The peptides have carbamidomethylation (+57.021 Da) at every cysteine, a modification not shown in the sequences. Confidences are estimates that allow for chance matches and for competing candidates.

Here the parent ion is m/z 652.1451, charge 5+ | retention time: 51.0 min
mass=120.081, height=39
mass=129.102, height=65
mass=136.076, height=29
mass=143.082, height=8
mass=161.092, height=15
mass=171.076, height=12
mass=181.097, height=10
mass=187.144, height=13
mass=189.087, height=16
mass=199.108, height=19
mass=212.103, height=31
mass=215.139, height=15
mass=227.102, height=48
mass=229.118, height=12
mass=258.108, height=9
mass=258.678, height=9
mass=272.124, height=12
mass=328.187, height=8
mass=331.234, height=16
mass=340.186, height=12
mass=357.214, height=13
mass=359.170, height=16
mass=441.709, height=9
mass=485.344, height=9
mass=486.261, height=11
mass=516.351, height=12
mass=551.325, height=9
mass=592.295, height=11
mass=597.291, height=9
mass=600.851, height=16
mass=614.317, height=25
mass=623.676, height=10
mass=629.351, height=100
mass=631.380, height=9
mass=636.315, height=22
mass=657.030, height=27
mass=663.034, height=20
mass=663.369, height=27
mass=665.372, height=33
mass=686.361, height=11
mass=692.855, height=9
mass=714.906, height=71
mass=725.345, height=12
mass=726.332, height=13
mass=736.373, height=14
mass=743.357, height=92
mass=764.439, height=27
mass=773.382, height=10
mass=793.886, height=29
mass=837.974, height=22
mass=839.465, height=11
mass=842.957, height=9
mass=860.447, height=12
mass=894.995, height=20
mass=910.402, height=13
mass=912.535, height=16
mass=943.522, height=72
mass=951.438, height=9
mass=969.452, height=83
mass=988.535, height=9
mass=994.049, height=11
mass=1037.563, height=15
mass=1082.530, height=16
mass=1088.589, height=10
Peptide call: KVEEQEPELTSTPNFVVEVIKNDDGKKAL, 0.99
Mods: none; Formula: C143H234N36O50; Monoisotopic mass: 3255.6875 Da; Precursor error: +0.5 ppm; Matched intensity: 76%; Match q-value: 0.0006; From protein: Complement component 1 Q subcomponent-binding protein, mitochondrial (C1QBP, Q07021); Residues: 154-182; Organism: Homo sapiens; Peptide ends: one end was not made by the enzyme
Ion assignments: 331.234: y3; 516.351: y5; 258.678: y5(2+); 631.380: y6; 860.447: y8; 988.535: y9; 600.851: y11(2+); 665.372: y12(2+); 714.906: y13(2+); 764.439: y14(2+); 837.974: y15(2+); 894.995: y16(2+); 943.522: y17(2+); 629.351: y17(3+); 994.049: y18(2+); 663.034: y18(3+); 1037.563: y19(2+); 357.214: b3; 614.317: b5; 743.357: b6; 969.452: b8; 1082.530: b9; 592.295: b10(2+); 340.186: b3-17; 597.291: b5-17; 725.345: b6-18; 726.332: b6-17; 951.438: b8-18; 161.092: int. TS-28; 171.076: int. TS-18; 181.097: int. TP-18; 187.144: int. LT-28; 189.087: int. TS; 199.108: int. TP; 212.103: int. PN; 215.139: int. LT; 227.102: int. EP; 229.118: int. VE; 258.108: int. EQ; 328.187: int. VVE; 359.170: int. PNF; 120.081: imm(F); 663.369: y18(3+) M+1

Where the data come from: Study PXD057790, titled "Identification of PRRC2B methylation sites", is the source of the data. Taxonomy: Homo sapiens. Sample details: strain: HEK 293T; extract: chymotrypsin digest. Protein digestion was performed with chymotrypsin. Recorded with HCD fragmentation (instrument: Q Exactive).